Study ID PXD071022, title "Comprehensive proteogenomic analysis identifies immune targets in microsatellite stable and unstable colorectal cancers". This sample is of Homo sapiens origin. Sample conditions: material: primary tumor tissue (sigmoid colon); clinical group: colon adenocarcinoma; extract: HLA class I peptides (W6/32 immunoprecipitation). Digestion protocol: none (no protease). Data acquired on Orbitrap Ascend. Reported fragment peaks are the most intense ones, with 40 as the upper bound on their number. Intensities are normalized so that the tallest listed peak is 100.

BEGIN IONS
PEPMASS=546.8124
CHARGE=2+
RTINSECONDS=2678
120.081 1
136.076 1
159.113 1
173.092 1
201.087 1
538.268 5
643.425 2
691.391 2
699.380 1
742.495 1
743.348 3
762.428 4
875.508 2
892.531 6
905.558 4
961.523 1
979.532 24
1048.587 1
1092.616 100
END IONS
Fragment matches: 892.531 -> y7 | 201.087 -> b2 +AE | 961.523 -> b8 | 691.391 -> y5-NH3 | 762.428 -> y6-NH3 | 875.508 -> y7-NH3 | 173.092 -> a2 | 1092.616 -> p | 136.076 -> imm. Y
Possible identities:
1. AEIATYRRL, good
PTMs: none
Chemical formula: C48H81N15O14
Matched intensity: 73%
Bond coverage: 2 of 8
Protein: Keratin, type I cytoskeletal 18 (KRT18, P05783)
Location: 375-383
Measured neutral mass: 1091.610 Da